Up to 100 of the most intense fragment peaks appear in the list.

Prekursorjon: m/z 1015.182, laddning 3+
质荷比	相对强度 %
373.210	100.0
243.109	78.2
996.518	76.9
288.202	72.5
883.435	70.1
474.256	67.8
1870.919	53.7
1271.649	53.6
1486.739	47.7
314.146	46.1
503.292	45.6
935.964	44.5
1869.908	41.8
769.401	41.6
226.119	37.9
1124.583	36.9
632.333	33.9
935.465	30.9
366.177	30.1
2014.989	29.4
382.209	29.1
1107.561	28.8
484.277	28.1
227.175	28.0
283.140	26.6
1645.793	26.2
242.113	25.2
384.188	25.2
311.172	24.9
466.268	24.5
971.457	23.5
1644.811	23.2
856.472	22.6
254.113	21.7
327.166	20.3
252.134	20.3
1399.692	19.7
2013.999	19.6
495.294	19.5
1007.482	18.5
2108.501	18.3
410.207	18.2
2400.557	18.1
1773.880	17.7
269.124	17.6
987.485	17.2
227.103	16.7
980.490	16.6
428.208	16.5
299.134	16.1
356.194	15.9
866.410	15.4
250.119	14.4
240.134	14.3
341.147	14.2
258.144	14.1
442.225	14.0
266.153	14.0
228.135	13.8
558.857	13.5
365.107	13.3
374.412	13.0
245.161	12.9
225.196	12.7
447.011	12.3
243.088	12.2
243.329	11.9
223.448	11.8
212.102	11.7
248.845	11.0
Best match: LIGGQASTTSLGSPGAGTSQFQINHENTLR at M+1
Probability correct: 85%
Modified residues: none | Molecular formula: C128H208N40O46 | Monoisotopic mass: 3041.5166 Da | Explained intensity: 59% | Backbone bonds with an ion: 15 of 29 | Source protein: Uncharacterized protein (CHLRE_12g531800v5, A8IVW2)
Annotation:
int. GGQ 243.109
y8+ 996.518
y2+ 288.202
y7+ 883.435
y17+ M+1 1870.919
y10+ 1271.649
y12+ 1486.739
int. GGQA 314.146
y4+ 503.292
y17++ M+1 935.964
y17+ 1869.908
y6+ 769.401
int. PGA 226.119
y9+ 1124.583
y5+ 632.333
y17++ 935.465
y19+ M+1 2014.989
y21++ 1107.561
b2+ 227.175
int. PGAG 283.140
int. GSP 242.113
int. PGAGT 384.188
y14+ 1644.811
y11+ 1399.692
y19+ 2013.999
y19++ 1007.482
int. GSPG 299.134
int. QIN 356.194
y7-NH3+ 866.410
int. SLG-H2O 240.134
int. SLG 258.144
y7++ 442.225
int. IGG 228.135

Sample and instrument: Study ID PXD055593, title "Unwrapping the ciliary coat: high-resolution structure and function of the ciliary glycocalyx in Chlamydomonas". The specimen is from Chlamydomonas reinhardtii. The sample: strain: M32; genotype: wild type; material: isolated cilia. For digestion, trypsin was used. Instrument: Q Exactive HF, HCD.